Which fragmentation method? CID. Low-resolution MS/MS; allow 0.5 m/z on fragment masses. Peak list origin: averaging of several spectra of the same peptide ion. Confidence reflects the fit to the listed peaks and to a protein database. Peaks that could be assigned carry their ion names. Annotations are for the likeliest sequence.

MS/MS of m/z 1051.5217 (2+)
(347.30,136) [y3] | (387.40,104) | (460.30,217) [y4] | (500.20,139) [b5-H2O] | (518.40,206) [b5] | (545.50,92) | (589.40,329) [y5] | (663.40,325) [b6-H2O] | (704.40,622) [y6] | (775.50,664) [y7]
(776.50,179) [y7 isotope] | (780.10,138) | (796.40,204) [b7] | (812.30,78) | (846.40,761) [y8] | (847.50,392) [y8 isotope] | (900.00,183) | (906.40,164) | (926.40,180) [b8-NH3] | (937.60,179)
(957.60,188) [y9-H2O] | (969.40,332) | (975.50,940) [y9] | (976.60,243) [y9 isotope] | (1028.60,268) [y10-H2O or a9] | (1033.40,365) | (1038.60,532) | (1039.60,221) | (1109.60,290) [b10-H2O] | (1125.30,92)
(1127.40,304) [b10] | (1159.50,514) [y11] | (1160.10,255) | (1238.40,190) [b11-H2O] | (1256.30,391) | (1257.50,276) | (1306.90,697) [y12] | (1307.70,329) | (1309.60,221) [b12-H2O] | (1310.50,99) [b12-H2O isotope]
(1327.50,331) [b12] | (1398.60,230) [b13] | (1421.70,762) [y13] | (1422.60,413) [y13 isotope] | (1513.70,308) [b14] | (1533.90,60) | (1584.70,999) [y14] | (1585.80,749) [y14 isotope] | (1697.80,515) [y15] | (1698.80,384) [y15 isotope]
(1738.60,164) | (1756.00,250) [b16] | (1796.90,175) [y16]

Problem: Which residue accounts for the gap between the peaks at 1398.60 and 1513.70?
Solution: The residue matching the gap of 115.10 is aspartate (D), residue mass 115.03.

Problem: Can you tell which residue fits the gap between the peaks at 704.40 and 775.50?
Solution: Here the gap is 71.10, a match for alanine (A) with its residue mass of 71.04.

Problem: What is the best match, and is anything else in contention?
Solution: M(ox)GTVLYDFIAEAADELTVK (0.99)

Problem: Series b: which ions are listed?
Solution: b5, b7, b10, b12, b13, b14 and b16.